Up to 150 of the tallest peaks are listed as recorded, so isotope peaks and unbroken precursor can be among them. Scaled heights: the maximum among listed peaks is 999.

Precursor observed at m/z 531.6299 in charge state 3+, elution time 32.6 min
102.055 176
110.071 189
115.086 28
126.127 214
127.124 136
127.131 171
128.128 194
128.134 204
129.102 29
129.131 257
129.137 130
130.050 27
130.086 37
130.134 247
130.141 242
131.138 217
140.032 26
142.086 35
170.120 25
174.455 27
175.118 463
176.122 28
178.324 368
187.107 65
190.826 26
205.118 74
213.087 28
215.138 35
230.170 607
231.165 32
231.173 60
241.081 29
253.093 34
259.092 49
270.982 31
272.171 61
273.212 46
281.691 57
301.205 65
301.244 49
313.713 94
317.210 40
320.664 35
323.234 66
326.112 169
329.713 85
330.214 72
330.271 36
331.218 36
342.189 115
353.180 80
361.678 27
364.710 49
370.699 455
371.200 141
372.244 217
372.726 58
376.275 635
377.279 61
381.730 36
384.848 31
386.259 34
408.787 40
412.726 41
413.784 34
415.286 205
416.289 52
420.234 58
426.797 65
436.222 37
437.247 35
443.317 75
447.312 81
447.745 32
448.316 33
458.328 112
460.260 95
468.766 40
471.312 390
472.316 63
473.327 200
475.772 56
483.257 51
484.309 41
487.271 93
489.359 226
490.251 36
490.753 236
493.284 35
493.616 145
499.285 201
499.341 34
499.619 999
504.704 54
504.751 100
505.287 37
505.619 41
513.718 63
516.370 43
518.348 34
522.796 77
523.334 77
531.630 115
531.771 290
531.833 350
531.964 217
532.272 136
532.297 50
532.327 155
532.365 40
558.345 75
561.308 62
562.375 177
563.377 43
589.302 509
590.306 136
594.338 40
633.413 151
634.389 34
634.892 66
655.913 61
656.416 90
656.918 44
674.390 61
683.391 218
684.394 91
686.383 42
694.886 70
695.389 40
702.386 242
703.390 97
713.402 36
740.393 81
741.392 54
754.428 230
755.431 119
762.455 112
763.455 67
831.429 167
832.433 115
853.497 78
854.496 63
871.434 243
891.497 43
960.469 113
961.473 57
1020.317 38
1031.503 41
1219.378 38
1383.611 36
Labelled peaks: {"175.118": "y1", "326.112": "y2", "342.189": "y3 2+", "740.393": "y4", "370.699": "y4 2+", "420.234": "y5 2+", "301.205": "b1", "372.244": "b2", "471.312": "b3", "683.391": "b5", "754.428": "b6", "853.497": "b7", "634.389": "b9 2+", "504.751": "y7-NH3 2+", "273.212": "a1", "443.317": "a3", "531.630": "prec 3+", "230.170": "cleaved tag", "126.127": "reporter ion", "127.124": "reporter ion", "127.131": "reporter ion", "128.128": "reporter ion", "128.134": "reporter ion", "129.131": "reporter ion", "129.137": "reporter ion", "130.134": "reporter ion", "130.141": "reporter ion", "131.138": "reporter ion", "176.122": "y1 M+1", "231.173": "cleaved tag M+1", "371.200": "y4 2+ M+1", "472.316": "b3 M+1", "531.964": "prec 3+ M+1", "532.297": "prec 3+ M+2", "684.394": "b5 M+1", "741.392": "y4 M+1", "755.431": "b6 M+1", "854.496": "b7 M+1"}
Best match: [TMT6plex]-AAVPDAVGK[TMT6plex]C[Trioxidation]R
Conf.: very likely, 90%
PTMs: a TMT 6/10/11-plex tag on the N-terminus, a TMT 6/10/11-plex tag on K9 and trioxidation on C10
Error: -5.0 ppm
Intensity explained: 37%
Cleavages seen: 9 of 10
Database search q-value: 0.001
Measured neutral mass: 1591.868 Da

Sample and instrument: Sample organism: Mus musculus. The sample: strain: C57BL/6J; material: quadriceps muscle; extract: TiO2 phosphopeptide enrichment (acetyl-lysine flow-through); sex: female; mixed groups: young, aged, aged + Corylin, pooled reference. Digest: trypsin. The mass spectrometer used for acquisition was Orbitrap Fusion Lumos.